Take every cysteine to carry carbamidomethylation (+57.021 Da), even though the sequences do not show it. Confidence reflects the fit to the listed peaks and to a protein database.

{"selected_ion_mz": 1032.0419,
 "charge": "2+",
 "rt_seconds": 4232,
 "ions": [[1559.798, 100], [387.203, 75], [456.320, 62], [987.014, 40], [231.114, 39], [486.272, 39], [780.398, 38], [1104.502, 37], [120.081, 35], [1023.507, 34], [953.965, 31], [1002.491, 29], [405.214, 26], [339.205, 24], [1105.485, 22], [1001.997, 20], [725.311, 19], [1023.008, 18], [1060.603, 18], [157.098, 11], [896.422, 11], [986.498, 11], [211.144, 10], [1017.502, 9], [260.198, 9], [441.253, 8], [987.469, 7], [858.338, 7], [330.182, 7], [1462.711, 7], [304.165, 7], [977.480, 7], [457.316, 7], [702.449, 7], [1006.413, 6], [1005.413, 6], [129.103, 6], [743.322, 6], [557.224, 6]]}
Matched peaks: y(2) at 260.198, y(4) at 456.320, y(6) at 702.449, y(10) at 1060.603, y(15) at 1559.798, y(15)²⁺ at 780.398, b(2) at 157.098, b(3) at 304.165, b(4) at 405.214, b(4)-H2O at 387.203, b(5)-H2O at 486.272, a(2) at 129.103, PGDTEG internal at 557.224, imm. F at 120.081
Possible peptides:
1) GVFTVPGDTEGSVDFVPVLK [fairly high]
PTMs: none | Molecular formula: C95H147N21O30 | Precursor error: +3.4 ppm | Intensity explained: 51% | Protein: IolE protein (iolE, Q578K0) | Location: 233-252 | Observed mass: 2062.069 Da

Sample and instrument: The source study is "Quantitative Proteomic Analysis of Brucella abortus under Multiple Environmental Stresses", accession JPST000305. Taxon: Brucella abortus. Recorded for this sample: strain: 104-M; material: cells. The enzyme used for digestion was trypsin. Mass spectrometer: Q Exactive.